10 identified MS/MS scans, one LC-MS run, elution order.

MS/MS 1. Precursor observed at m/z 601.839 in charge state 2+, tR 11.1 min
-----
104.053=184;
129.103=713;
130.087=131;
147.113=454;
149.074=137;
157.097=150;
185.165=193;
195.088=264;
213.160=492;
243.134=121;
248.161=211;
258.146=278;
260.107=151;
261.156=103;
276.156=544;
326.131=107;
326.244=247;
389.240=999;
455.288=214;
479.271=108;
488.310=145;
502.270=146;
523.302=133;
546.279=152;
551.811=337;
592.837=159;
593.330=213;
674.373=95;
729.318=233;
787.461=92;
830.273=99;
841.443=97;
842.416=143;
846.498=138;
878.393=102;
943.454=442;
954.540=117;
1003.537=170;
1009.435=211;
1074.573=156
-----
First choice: KASELKWGQR, highly likely, 90%
Annotated peaks:
593.330  prec-NH3++
1003.537  y8
592.837  prec-H2O++
1074.573  y9
546.279  y4
502.270  y8++
674.373  y5
787.461  y6

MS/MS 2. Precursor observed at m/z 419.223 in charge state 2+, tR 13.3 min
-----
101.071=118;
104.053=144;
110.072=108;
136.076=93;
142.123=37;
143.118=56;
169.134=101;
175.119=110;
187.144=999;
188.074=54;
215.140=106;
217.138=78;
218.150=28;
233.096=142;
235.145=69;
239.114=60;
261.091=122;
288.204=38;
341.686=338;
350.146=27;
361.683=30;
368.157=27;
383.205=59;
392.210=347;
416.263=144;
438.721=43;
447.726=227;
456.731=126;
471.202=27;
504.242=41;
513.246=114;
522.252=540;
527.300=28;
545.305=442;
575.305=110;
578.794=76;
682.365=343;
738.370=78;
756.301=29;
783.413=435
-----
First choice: VYLDEAK, highly likely, 90%
Annotated peaks:
575.305  y5
136.076  imm Y
738.370  y6
235.145  a2
218.150  y2
Probably mixed in: TLMETHEQIR/3 at m/z 419.88, with y1 175.119, b2 215.140, y2 288.204, y3 416.263, y4 545.305, y5 682.365, y6 783.413

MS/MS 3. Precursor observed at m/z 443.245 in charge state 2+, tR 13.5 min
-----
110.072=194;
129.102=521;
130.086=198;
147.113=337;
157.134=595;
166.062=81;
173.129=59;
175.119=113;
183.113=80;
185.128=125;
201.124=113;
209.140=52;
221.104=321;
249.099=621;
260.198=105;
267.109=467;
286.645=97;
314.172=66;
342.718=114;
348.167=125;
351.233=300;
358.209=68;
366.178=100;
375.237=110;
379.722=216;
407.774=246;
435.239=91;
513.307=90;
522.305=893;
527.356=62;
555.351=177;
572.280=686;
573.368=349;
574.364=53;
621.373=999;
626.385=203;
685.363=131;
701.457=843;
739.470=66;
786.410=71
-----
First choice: VTIPNEGR, highly likely, 90%
Annotated peaks:
572.280  y5
685.363  y6
201.124  b2
175.119  y1
286.645  y5++
183.113  b2-H2O
786.410  y7
173.129  a2
Probably mixed in: EHVFLSR/2 at m/z 444.24, with b2 267.109, b3 366.178, y3 375.237, y4 522.305, y5 621.373

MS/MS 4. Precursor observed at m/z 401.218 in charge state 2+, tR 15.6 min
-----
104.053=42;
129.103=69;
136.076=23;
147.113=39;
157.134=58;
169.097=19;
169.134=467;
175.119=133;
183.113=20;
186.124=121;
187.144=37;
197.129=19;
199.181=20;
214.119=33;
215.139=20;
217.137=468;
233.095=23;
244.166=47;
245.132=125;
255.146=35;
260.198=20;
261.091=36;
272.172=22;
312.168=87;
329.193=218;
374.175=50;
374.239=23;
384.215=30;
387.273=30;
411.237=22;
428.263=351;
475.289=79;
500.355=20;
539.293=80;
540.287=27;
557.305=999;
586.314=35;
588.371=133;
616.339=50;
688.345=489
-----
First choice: LMEVGPR, almost certain, 99%
Annotated peaks:
557.305  y5
688.345  y6
217.137  a2
428.263  y4
329.193  y3
175.119  y1
245.132  b2
312.168  y3-NH3
539.293  y5-H2O
374.175  b3
104.053  imm M
261.091  int(ME)
255.146  y2-NH3
233.095  int(ME-CO)
411.237  y4-NH3
272.172  y2

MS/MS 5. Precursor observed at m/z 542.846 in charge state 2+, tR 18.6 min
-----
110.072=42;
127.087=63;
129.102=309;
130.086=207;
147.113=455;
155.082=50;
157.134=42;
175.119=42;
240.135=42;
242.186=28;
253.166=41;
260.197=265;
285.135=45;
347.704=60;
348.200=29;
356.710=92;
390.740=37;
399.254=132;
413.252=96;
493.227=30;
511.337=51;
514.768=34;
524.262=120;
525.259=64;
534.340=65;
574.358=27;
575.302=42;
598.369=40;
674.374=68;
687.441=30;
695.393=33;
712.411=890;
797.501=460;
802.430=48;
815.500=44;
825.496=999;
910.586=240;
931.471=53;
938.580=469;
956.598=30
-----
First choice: LRQLSNIIK, almost certain, 99%
Annotated peaks:
825.496  b7
712.411  b6
938.580  b8
797.501  a7
147.113  y1
129.102  y1-H2O
260.197  y2
910.586  a8
130.086  y1-NH3
413.252  b7++
356.710  b6++
347.704  b6-H2O++
511.337  b4
815.500  y7
253.166  b2-NH3
598.369  b5
687.441  y6
348.200  b6-NH3++
242.186  y2-H2O
574.358  y5

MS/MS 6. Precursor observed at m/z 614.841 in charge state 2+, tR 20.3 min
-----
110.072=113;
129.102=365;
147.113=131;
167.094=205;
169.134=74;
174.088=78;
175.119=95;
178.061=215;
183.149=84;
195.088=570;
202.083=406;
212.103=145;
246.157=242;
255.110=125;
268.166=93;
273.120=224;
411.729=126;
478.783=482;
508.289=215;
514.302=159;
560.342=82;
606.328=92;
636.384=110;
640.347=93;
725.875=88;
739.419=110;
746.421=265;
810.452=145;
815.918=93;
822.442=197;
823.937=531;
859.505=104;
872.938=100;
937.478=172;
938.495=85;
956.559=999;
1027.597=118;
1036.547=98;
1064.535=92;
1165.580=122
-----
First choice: NSAPIWKDVAK, almost certain, 99%
Annotated peaks:
956.559  y8
478.783  y8++
202.083  b2
129.102  y1-H2O
746.421  y6
273.120  b3
514.302  y9++
147.113  y1
255.110  b3-H2O
1027.597  y9
739.419  int(PIWKDV)
859.505  y7
640.347  int(PIWKD)
606.328  prec-NH3++
560.342  y5
174.088  a2

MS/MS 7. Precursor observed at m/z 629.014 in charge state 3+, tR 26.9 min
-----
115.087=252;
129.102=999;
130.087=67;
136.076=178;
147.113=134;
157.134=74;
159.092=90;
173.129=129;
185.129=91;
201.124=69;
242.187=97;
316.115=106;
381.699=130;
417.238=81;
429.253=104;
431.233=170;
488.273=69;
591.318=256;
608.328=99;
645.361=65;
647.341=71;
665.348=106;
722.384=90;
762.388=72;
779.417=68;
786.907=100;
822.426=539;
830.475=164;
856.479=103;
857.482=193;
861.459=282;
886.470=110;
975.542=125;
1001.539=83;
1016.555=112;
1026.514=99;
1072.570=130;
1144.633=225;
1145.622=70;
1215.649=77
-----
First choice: IKAEDIAGAWGKDAQAIK, almost certain, 99%
Annotated peaks:
129.102  y1-H2O
822.426  y16++
591.318  y17+++
830.475  y8
147.113  y1
1016.555  y9
886.470  y17++
316.115  int(AED)
786.907  y15++
608.328  y12++
242.187  b2
159.092  imm W
722.384  y14++
1215.649  y12
130.087  y1-NH3
645.361  y6

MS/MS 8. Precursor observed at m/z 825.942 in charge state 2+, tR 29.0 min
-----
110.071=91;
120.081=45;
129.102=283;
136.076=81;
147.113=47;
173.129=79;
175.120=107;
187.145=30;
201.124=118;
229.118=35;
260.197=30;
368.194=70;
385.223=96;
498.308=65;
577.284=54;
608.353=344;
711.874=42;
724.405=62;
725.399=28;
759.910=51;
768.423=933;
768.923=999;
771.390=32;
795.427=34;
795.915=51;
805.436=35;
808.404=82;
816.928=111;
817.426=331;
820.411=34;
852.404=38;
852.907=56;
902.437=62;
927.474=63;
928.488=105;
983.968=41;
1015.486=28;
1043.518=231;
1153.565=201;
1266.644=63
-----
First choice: DLRIPEFGDKFASR, highly likely, 90%
Annotated peaks:
768.923  y13++ isotope
768.423  y13++
608.353  y5
817.426  prec-NH3++
1043.518  b9
1153.565  y10
201.124  a2
816.928  prec-H2O++
175.120  y1
928.488  b8
385.223  b3
368.194  b3-NH3
498.308  b4
927.474  y8
1266.644  y11
724.405  b6
577.284  y10++
759.910  y13-NH3++
120.081  imm F
711.874  y12++
229.118  b2

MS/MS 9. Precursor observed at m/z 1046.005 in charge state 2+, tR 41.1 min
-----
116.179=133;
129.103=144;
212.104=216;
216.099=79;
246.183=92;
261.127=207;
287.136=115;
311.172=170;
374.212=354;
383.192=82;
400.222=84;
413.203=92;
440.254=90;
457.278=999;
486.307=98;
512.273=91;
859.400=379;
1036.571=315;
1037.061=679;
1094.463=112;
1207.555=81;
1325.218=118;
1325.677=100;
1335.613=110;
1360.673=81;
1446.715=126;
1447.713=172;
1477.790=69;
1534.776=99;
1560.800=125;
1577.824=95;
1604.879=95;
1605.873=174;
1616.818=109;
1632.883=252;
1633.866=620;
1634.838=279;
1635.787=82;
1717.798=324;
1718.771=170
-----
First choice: M(ox)LIPGLDGAIMEMNVGEER, highly likely, 90%
Annotated peaks:
859.400  y16++
374.212  b3
1717.798  y16
261.127  b2
287.136  y2-NH3
1094.463  y9
1335.613  y12
383.192  int(PGLD)
1207.555  y10

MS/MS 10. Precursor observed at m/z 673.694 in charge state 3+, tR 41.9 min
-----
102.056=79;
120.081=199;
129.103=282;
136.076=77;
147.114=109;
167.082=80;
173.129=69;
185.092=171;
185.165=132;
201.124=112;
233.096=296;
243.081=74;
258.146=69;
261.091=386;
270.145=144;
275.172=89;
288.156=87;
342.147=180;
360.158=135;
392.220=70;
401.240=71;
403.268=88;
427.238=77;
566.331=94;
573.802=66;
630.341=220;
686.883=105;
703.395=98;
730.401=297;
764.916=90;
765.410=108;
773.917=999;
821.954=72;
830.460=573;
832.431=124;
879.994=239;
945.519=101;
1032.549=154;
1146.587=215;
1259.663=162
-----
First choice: EMVISSILNSIEHYKQK, almost certain, 99%
Annotated peaks:
773.917  y13++
830.460  y14++
261.091  b2
730.401  y12++
233.096  a2
129.103  y1-H2O
879.994  y15++
630.341  y10++
1146.587  y9
342.147  b3-H2O
1032.549  y8
270.145  int(ISS-H2O)
360.158  b3
832.431  y6
201.124  int(IS)
147.114  y1
765.410  y13-NH3++
686.883  y11++
945.519  y7
703.395  y5
566.331  y4
764.916  y13-H2O++
275.172  y2
403.268  y3
288.156  int(ISS)
102.056  a1
136.076  imm Y
243.081  b2-H2O
821.954  y14-NH3++
401.240  int(ISSI)
173.129  int(IS-CO)
258.146  y2-NH3
573.802  y9++

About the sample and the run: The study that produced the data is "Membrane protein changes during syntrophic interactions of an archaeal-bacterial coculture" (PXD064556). The study's record names Nitratidesulfovibrio vulgaris str. Hildenborough and Methanococcus maripaludis S2. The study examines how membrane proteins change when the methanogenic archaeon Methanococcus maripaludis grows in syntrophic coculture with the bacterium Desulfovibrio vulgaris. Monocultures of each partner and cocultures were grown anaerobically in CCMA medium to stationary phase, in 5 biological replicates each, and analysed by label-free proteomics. Recorded for this sample: treatment: monoculture; material: whole cells; medium: CCMA medium, anaerobic, 37 °C; time: stationary phase. The protein sample was treated with trypsin for digestion. The instrument was Orbitrap Exploris 480, and the fragmentation method was HCD.